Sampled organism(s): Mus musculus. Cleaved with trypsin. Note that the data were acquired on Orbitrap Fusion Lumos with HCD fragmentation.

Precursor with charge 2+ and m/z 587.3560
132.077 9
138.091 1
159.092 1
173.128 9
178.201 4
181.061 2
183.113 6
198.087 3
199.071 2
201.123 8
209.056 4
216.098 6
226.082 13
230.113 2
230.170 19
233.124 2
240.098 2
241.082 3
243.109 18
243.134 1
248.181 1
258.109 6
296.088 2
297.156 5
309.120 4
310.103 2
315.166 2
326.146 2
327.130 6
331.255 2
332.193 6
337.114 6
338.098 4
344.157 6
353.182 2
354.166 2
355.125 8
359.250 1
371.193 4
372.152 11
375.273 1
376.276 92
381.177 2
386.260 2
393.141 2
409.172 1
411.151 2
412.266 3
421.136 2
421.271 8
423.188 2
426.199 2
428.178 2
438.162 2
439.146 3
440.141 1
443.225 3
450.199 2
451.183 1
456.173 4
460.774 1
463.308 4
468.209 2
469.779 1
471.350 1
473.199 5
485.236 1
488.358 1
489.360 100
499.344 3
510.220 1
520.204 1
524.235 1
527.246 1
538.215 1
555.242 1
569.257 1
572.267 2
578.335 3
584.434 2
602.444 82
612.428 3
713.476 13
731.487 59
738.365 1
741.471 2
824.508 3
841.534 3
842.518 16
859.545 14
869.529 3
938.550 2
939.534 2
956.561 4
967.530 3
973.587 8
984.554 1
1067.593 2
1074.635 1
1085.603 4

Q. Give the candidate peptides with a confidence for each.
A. VTNQELLK(+229.16) [0.99]

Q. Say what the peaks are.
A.
mz,ion
173.13,a_2
183.11,b_2-18
198.09,internal TN-18
201.12,b_2
216.10,internal TN
230.11,internal QE-28
230.17,whole tag
240.10,internal QE-18
243.11,internal NQ
243.13,internal EL
258.11,internal QE
297.16,b_3-18
315.17,b_3
326.15,internal TNQ-18
344.16,internal TNQ
353.18,internal QEL-18
359.25,y_1-17
371.19,internal QEL
372.15,internal NQE
376.28,y_1
421.27,y_5-18^2
426.20,b_4-17
443.23,b_4
471.35,y_2-18
473.20,internal TNQE
485.24,internal NQEL
489.36,y_2
555.24,b_5-17
572.27,b_5
584.43,y_3-18
602.44,y_3
713.48,y_4-18
731.49,y_4
841.53,y_5-18
842.52,y_5-17
859.55,y_5
956.56,y_6-17
973.59,y_6
1074.64,y_7

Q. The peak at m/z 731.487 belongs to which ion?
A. That peak, m/z 731.487, is y_4: the last 4 residues (ELLK), charge 1+.